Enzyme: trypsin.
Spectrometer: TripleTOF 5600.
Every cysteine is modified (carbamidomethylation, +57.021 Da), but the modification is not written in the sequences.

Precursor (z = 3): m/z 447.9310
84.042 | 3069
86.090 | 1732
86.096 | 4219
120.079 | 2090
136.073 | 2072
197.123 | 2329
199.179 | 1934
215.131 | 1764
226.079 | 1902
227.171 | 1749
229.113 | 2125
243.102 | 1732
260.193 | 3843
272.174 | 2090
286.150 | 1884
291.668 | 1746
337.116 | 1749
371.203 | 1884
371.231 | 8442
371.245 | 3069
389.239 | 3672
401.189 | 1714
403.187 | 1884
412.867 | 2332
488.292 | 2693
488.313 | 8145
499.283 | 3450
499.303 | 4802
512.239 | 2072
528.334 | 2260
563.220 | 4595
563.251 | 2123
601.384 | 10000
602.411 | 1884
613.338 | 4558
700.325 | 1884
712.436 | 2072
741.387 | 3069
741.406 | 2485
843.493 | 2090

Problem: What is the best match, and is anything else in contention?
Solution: RTLQNQLVELK (secure)

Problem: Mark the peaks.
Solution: [(86.096, "immonium L/I"), (260.193, "y2+"), (371.203, "b6++"), (371.231, "y3-H2O+"), (371.245, "b3+"), (389.239, "y3+"), (488.313, "y4+"), (499.303, "b4+"), (601.384, "y5+"), (613.338, "b5+"), (712.436, "y6-NH3+"), (741.406, "b6+"), (843.493, "y7+")]

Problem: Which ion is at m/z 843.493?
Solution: m/z 843.493 is identified as y7+, representing the last 7 residues (NQLVELK), charge 1+.

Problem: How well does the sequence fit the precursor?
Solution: The deviation from the calculated m/z of 447.9331 is -4.8 ppm.

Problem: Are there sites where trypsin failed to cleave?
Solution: The peptide has 1, after R1.